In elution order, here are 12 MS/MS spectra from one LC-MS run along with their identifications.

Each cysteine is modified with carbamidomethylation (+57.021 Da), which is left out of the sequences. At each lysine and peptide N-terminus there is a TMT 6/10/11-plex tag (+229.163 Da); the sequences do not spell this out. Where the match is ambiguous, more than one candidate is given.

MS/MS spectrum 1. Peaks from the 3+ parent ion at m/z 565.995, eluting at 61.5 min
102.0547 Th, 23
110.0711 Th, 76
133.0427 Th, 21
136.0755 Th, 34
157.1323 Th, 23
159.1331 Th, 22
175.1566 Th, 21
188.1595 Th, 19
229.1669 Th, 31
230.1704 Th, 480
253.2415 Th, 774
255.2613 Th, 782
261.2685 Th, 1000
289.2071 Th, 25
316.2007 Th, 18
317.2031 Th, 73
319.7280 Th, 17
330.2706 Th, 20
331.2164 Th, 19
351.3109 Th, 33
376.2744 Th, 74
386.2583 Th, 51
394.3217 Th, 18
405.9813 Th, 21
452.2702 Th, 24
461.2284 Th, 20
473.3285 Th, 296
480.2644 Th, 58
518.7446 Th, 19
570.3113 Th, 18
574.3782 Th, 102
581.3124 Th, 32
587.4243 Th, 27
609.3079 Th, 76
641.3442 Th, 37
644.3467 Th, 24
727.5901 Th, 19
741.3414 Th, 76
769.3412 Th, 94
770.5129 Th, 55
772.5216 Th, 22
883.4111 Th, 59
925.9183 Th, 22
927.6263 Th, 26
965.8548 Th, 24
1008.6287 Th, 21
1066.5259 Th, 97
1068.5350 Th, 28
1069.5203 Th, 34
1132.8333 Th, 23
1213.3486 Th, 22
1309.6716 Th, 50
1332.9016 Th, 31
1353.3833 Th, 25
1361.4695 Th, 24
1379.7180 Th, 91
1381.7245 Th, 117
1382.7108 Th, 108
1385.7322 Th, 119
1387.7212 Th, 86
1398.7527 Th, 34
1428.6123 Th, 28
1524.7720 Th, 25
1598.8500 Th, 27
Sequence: SYECPKPK (confidence 90%)
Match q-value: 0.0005; Protein match: Spermatogenesis-associated protein 17 (MGAL_10B013482, A0A8B6H2Z9); Species: Mytilus galloprovincialis
Ions assigned: intact tag 230.1704; y2 473.3285; b4 769.3412; b3 609.3079; a4 741.3414; y1 376.2744; b1 317.2031; b2 480.2644; immonium Y 136.0755; a3 581.3124; y4 927.6263; a1 289.2071; a2 452.2702; immonium E 102.0547; immonium C(cam) 133.0427

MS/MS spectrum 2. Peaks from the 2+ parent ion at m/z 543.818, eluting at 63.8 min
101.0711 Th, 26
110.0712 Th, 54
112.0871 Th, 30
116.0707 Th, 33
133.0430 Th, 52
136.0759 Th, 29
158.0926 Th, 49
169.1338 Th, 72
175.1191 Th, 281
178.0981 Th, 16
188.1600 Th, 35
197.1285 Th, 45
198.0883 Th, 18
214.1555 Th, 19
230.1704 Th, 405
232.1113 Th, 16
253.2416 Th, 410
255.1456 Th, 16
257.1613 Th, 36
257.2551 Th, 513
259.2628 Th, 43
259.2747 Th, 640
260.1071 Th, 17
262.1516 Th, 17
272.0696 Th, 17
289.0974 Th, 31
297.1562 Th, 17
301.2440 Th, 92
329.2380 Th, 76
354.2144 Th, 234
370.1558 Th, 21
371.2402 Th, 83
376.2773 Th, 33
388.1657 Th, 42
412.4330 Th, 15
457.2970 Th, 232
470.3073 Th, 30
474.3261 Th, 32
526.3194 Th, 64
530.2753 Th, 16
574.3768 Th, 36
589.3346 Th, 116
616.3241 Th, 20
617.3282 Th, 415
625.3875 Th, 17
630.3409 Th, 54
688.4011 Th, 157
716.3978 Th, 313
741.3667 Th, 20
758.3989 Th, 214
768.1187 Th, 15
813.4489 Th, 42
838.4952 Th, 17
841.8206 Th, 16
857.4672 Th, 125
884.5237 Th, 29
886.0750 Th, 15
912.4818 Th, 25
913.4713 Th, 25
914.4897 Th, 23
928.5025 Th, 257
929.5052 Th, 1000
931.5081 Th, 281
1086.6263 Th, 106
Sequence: VQCVPVR (confidence 99%)
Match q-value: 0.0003; Protein match: Uncharacterized protein (MGAL_10B028229, A0A8B6HCM0); Species: Mytilus galloprovincialis
Ions assigned: b3 617.3282; intact tag 230.1704; b4 716.3978; y1 175.1191; y3-NH3 354.2144; b2 457.2970; y6 758.3989; a4 688.4011; a3 589.3346; p 1086.6263; a1 301.2440; y3 371.2402; b1 329.2380; y5 630.3409; immonium C(cam) 133.0430; y1-NH3 158.0926; b5 813.4489; internal QCV 388.1657; y2-NH3 257.1613; immonium R-NH3 112.0871; y4 470.3073; immonium Q 101.0711; y6-NH3 741.3667

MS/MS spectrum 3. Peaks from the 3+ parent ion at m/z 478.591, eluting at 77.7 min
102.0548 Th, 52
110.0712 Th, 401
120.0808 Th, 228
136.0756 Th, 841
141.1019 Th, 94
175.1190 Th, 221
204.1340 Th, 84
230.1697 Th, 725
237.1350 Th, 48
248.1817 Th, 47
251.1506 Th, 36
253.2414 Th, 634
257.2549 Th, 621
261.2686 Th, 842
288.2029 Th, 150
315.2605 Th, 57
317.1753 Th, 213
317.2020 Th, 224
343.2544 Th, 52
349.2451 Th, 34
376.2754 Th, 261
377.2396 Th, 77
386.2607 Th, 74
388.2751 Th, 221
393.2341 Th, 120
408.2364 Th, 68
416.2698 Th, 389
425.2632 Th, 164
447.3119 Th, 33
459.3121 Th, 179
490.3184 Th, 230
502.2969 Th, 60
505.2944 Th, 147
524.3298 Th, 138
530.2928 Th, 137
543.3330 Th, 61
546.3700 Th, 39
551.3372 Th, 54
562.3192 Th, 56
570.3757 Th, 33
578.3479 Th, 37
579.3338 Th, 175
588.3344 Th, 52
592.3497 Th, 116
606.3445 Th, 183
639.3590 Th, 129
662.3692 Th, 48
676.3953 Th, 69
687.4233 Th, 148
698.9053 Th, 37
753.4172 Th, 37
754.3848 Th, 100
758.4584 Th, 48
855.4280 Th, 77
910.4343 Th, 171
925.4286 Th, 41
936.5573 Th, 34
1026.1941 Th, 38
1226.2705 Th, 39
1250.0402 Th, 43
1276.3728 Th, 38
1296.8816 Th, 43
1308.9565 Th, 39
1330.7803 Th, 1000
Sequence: SVYTDDVHLR (confidence 99%)
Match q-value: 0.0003; Protein match: Uncharacterized protein (MGAL_10B000692, A0A8B6E882); Species: Mytilus galloprovincialis
Ions assigned: immonium Y 136.0756; intact tag 230.1697; immonium H 110.0712; b2 416.2698; b1 317.2020; a2 388.2751; y1 175.1190; b3 579.3338; b6 910.4343; y3 425.2632; y2 288.2029; y4 524.3298; y5 639.3590; y6 754.3848; y7 855.4280; y3-NH3 408.2364; a3 551.3372; b4-H2O 662.3692

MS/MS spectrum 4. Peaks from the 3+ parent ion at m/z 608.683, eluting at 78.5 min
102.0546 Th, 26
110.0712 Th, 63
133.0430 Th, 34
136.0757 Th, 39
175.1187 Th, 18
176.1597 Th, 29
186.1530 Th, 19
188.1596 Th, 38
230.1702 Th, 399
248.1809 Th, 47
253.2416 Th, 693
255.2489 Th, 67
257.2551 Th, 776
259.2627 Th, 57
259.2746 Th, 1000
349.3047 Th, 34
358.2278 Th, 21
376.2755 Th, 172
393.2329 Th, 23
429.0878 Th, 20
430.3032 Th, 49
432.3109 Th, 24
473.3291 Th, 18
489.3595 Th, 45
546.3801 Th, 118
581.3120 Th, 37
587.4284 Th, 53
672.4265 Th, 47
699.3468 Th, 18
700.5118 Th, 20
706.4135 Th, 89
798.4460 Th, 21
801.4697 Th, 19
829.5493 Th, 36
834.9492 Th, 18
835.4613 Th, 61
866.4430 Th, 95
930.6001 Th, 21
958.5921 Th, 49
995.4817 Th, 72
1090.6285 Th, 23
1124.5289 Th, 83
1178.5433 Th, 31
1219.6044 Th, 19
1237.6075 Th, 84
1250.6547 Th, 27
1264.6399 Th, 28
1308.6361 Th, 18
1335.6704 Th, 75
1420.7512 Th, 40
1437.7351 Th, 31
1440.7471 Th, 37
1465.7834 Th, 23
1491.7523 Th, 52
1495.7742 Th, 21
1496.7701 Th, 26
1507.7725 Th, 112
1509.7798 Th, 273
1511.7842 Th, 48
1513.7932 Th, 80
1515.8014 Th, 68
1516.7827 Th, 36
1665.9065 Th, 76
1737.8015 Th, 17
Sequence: KIEECCGLK (confidence 99%)
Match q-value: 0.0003; Protein match: UDP-glucose 4-epimerase (MGAL_10B002216, A0A8B6EYS4); Species: Mytilus galloprovincialis
Ions assigned: intact tag 230.1702; y1 376.2755; y3 546.3801; y5 866.4430; y4 706.4135; y8 1237.6075; y7 1124.5289; b7 1335.6704; y6 995.4817; b1 587.4284; b4 958.5921; y2 489.3595; b3 829.5493; immonium C(cam) 133.0430; immonium E 102.0546; a4 930.6001; b2 700.5118; y8-H2O 1219.6044

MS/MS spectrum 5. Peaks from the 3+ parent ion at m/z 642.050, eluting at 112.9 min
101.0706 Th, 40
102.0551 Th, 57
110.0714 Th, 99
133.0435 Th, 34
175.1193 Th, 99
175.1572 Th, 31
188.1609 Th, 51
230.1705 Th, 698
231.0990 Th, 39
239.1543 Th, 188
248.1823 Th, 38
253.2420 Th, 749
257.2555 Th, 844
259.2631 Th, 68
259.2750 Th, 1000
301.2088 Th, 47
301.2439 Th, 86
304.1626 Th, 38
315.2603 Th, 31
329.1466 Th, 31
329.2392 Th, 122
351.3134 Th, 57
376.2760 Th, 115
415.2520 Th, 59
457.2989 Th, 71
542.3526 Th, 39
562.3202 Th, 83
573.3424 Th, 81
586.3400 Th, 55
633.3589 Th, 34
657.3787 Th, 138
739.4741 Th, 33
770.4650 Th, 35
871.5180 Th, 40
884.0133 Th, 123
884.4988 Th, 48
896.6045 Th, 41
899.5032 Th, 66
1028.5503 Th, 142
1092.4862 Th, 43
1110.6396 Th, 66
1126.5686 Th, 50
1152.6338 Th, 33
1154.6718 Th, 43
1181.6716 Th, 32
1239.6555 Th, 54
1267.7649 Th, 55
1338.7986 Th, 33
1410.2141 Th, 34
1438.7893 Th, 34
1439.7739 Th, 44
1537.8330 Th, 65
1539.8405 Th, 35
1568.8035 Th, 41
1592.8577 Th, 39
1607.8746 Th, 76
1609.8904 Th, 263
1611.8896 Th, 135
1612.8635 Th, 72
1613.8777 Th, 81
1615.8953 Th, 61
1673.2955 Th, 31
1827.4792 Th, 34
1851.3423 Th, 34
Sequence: VQEALEEYKK (confidence 90%)
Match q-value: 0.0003; Protein match: Myosin heavy chain (MGAL_10B062845, A0A8B6EPW8); Species: Mytilus galloprovincialis
Ions assigned: intact tag 230.1705; b7 1028.5503; b4 657.3787; b1 329.2392; y1 376.2760; a1 301.2439; b2 457.2989; b6 899.5032; immonium E 102.0551; b3 586.3400; y6 1267.7649; y5 1154.6718; y3 896.6045; immonium Q 101.0706; b5 770.4650; y7 1338.7986

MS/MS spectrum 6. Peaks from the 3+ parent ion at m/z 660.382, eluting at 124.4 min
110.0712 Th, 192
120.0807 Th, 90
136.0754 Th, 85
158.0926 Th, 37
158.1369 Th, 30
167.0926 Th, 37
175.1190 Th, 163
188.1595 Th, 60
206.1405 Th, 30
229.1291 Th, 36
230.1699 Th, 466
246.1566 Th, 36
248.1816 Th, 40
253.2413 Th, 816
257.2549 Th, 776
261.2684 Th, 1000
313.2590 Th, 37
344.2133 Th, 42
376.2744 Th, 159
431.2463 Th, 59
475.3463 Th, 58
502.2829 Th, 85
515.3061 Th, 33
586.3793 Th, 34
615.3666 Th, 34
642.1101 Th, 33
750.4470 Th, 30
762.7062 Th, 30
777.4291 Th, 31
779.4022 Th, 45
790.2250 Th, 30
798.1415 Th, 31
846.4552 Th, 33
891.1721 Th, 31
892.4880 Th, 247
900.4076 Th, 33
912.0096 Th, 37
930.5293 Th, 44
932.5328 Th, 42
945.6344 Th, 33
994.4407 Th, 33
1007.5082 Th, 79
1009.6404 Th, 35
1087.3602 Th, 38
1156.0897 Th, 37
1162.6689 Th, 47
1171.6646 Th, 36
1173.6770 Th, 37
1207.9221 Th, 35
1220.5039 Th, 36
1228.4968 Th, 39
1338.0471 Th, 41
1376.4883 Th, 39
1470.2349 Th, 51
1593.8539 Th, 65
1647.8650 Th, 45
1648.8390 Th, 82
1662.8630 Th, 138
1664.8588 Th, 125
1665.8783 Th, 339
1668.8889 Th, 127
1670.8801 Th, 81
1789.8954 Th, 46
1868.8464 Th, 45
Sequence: NSAIKDLQYELAR (confidence 90%)
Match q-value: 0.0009
Ions assigned: intact tag 230.1699; y7 892.4880; y1 175.1190; immonium Y 136.0754; b3 502.2829; y8 1007.5082; b2 431.2463; y6 779.4022; b1 344.2133; y1-NH3 158.0926; y2 246.1566; y2-NH3 229.1291; b4 615.3666

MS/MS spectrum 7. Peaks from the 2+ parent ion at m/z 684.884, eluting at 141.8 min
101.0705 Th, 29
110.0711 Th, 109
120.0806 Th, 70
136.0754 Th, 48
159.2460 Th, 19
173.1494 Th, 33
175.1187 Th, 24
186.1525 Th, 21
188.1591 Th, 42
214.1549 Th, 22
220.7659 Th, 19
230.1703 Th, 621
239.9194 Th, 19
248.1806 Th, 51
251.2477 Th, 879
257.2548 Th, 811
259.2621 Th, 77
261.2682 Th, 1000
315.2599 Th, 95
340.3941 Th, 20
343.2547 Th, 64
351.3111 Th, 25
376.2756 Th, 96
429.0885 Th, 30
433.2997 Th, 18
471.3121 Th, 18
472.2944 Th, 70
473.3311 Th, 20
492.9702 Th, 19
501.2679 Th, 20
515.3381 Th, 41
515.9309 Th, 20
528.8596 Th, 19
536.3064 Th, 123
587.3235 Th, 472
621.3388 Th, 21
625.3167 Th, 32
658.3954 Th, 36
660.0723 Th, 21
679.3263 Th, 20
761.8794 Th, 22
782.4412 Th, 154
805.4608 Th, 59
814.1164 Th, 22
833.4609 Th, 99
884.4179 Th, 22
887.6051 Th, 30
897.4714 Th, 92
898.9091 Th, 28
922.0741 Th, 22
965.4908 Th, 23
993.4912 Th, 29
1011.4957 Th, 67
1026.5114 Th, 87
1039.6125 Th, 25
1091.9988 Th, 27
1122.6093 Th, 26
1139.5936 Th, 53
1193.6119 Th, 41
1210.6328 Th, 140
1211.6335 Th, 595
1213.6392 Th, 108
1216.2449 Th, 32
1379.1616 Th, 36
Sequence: LEDVFCK (confidence 95%)
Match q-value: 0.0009; Protein match: Guanine nucleotide exchange factor VAV (MGAL_10B020369, A0A8B6GFJ4); Species: Mytilus galloprovincialis
Ions assigned: intact tag 230.1703; b3 587.3235; y4 782.4412; y2 536.3064; b5 833.4609; y1 376.2756; a1 315.2599; y5 897.4714; y6 1026.5114; b2 472.2944; immonium F 120.0806; b1 343.2547; a5 805.4608; b6 993.4912; a6 965.4908

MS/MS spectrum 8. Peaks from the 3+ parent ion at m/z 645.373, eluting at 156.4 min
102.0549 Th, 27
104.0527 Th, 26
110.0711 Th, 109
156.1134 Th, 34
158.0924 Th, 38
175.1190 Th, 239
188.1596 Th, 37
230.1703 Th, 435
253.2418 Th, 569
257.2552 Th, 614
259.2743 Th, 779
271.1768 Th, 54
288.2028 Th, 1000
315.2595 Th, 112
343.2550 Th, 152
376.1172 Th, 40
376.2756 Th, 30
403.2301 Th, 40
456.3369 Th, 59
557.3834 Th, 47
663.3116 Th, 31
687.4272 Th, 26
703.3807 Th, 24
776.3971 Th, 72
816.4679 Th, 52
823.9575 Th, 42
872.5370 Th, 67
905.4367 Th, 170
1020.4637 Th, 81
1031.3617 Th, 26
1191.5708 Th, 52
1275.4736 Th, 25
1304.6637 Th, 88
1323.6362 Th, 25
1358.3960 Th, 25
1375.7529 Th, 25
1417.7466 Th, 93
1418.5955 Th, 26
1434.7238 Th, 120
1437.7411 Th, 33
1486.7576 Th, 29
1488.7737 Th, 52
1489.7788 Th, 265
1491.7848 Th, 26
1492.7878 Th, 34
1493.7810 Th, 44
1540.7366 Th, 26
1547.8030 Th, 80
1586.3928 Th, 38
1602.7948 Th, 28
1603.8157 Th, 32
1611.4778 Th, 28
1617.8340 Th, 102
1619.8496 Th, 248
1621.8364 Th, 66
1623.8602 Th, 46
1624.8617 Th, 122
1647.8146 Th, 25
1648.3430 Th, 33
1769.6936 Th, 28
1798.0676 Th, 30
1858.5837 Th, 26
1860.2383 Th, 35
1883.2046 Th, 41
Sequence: IITKDEIMEDLR (confidence 99%)
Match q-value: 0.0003; Protein match: WD repeat-containing protein 63 (MGAL_10B057139, A0A8B6FPZ4); Species: Mytilus galloprovincialis
Ions assigned: y2 288.2028; intact tag 230.1703; y1 175.1190; y7 905.4367; b1 343.2550; a1 315.2595; y8 1020.4637; y6 776.3971; b2 456.3369; y2-NH3 271.1768; b3 557.3834; b10^2+ 823.9575; y3 403.2301; internal MED 376.1172; y1-NH3 158.0924; y5 663.3116; immonium E 102.0549; immonium M 104.0527; internal ITKD 687.4272; internal TKDE 703.3807

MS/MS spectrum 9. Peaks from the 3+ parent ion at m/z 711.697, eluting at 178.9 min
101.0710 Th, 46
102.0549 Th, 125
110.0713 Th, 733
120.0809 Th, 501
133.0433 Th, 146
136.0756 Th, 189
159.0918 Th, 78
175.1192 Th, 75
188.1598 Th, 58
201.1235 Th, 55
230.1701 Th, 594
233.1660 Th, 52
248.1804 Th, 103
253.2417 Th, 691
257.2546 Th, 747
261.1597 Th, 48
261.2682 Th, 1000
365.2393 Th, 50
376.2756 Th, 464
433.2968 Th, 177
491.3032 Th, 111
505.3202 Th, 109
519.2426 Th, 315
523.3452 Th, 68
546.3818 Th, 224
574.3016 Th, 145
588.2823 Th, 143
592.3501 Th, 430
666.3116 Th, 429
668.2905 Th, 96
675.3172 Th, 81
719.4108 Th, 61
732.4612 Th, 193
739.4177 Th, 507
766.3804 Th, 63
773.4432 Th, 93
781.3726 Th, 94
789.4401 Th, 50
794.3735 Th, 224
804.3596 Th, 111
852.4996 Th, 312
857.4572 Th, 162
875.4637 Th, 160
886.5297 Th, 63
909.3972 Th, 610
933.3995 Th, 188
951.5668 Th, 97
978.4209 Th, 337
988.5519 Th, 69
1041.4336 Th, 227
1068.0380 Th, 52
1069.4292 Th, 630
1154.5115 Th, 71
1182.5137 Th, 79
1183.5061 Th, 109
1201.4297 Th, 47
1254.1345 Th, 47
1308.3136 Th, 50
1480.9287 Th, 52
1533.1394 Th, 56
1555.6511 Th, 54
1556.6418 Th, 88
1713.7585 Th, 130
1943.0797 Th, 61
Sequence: CEFQDCLVLFSEK (confidence 99%)
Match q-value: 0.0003; Protein match: Chaperonin GroEL (MGAL_10B065034, A0A8B6GSX9); Species: Mytilus galloprovincialis
Ions assigned: b6 1069.4292; b5 909.3972; intact tag 230.1701; y4 739.4177; immonium F 120.0809; y1 376.2756; y3 592.3501; b3 666.3116; b2 519.2426; y5 852.4996; a6 1041.4336; b4 794.3735; immonium C(cam) 133.0433; immonium E 102.0549; y2 505.3202; y6 951.5668; b7 1182.5137; a7 1154.5115; a4 766.3804; immonium Q 101.0710

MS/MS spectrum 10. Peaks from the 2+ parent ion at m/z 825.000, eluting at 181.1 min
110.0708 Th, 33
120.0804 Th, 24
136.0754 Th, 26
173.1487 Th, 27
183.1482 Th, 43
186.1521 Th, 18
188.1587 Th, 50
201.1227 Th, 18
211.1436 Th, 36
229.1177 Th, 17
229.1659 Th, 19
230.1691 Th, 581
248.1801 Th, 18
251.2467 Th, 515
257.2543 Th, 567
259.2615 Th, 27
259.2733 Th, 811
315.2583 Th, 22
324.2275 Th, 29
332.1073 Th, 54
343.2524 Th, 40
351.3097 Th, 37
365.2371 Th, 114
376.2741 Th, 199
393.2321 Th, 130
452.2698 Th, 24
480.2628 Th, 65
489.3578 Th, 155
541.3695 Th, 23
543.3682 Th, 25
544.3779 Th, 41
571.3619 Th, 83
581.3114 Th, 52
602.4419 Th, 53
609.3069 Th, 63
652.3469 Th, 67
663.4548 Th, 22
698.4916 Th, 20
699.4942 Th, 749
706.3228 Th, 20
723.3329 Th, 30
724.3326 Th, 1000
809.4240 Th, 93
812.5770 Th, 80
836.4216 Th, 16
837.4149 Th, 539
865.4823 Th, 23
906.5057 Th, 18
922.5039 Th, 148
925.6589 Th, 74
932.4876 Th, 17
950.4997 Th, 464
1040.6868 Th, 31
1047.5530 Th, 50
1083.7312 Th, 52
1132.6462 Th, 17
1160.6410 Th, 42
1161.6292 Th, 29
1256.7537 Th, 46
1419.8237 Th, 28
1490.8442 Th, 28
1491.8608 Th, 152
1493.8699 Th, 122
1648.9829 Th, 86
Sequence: YSEDLLPLLK (confidence 99%)
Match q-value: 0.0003; Protein match: Fatty acid amide hydrolase 2 (MGAL_10B065968, A0A8B6C851); Species: Mytilus galloprovincialis
Ions assigned: b4 724.3326; y4 699.4942; intact tag 230.1691; b5 837.4149; b6 950.4997; y1 376.2741; y2 489.3578; a6 922.5039; b1 393.2321; a1 365.2371; a5 809.4240; p 1648.9829; y5 812.5770; y6 925.6589; b2 480.2628; b3 609.3069; internal SED 332.1073; y3 602.4419; a3 581.3114; b7 1047.5530; y9 1256.7537; internal LP-CO 183.1482; b8 1160.6410; internal LP 211.1436; y7 1040.6868; internal LLP 324.2275; immonium Y 136.0754; a2 452.2698; b4-H2O 706.3228; internal DL-CO 201.1227; b6-H2O 932.4876; internal DL 229.1177; a8 1132.6462

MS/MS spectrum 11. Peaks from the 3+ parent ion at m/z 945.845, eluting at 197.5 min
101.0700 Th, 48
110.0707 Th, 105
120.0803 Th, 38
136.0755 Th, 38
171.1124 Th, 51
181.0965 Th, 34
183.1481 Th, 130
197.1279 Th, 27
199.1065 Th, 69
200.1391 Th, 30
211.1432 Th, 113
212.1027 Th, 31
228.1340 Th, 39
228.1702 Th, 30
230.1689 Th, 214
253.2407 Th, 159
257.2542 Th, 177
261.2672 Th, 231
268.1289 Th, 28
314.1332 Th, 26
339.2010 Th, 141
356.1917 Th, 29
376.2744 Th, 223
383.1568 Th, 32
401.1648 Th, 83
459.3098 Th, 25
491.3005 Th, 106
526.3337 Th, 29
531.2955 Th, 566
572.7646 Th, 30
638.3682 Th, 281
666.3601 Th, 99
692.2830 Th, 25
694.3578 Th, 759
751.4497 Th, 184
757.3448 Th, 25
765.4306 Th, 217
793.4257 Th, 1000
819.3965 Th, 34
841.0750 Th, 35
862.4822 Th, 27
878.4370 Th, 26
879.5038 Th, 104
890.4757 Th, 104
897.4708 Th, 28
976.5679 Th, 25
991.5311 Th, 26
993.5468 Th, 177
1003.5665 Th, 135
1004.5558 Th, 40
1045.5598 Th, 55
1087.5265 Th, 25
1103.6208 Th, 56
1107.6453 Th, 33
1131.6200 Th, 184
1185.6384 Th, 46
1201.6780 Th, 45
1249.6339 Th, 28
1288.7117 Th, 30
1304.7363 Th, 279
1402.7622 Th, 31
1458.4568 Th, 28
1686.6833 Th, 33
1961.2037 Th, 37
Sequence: SVDYVPLQPTSDPTLNQIFDK (confidence 99%)
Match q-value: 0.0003; Protein match: Uncharacterized protein (MGAL_10B048345, A0A8B6EE40); Species: Mytilus galloprovincialis
Ions assigned: b5 793.4257; b4 694.3578; b3 531.2955; y3 638.3682; y9 1304.7363; y1 376.2744; a5 765.4306; intact tag 230.1689; y4 751.4497; b8 1131.6200; y6 993.5468; internal PLQ 339.2010; b7 1003.5665; internal PL-CO 183.1481; internal PL 211.1432; y2 491.3005; y5 879.5038; b6 890.4757; a4 666.3601; internal PTSD 401.1648; internal PT 199.1065; a8 1103.6208; internal PT-CO 171.1124; immonium Q 101.0700; internal LN 228.1340; immonium Y 136.0755; immonium F 120.0803; internal PT-H2O 181.0965; internal LN-CO 200.1391; internal LNQ 356.1917; internal VP 197.1279; y5-NH3 862.4822; internal DPT 314.1332

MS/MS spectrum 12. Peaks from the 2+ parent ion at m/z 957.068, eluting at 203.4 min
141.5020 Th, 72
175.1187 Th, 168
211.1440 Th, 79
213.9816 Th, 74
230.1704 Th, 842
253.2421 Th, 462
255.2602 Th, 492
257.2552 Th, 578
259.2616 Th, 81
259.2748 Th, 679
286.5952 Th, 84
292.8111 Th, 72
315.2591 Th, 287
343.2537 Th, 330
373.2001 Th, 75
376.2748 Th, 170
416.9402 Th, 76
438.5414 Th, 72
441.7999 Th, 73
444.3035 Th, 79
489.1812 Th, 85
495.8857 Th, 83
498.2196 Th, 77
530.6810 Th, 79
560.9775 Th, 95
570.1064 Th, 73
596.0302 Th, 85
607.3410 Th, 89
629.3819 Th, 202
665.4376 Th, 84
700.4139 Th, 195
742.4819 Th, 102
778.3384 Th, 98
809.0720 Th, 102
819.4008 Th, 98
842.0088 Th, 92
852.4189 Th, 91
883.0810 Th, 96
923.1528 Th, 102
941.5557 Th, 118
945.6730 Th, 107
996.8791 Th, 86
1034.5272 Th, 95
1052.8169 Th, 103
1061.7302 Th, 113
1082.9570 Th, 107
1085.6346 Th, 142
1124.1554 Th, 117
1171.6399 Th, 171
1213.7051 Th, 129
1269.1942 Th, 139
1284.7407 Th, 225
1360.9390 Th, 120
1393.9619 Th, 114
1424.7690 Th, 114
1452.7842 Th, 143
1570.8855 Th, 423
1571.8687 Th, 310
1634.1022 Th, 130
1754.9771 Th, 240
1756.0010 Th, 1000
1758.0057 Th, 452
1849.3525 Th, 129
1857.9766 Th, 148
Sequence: ITNAALQTELVEILR (confidence 99%)
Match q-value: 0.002; Protein match: Cullin-5 (MGAL_10B017527, A0A8B6GC79); Species: Mytilus galloprovincialis
Ions assigned: intact tag 230.1704; y14 1570.8855; b1 343.2537; a1 315.2591; b10 1284.7407; b4 629.3819; b5 700.4139; b9 1171.6399; y1 175.1187; y13-NH3 1452.7842; y10 1213.7051; b7 941.5557; y6 742.4819; b2 444.3035

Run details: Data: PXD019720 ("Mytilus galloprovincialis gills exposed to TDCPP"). The sample is from Mytilus galloprovincialis. Sample conditions: run type: fraction series; material: gills; mixed conditions: control, solvent control (acetone) and TDCPP 10 µg/L at 7 and 28 days; extract: high pH reversed-phase peptide fraction; fraction: fraction 5. Enzymatic digestion was performed using trypsin. The data come from LTQ Orbitrap Elite.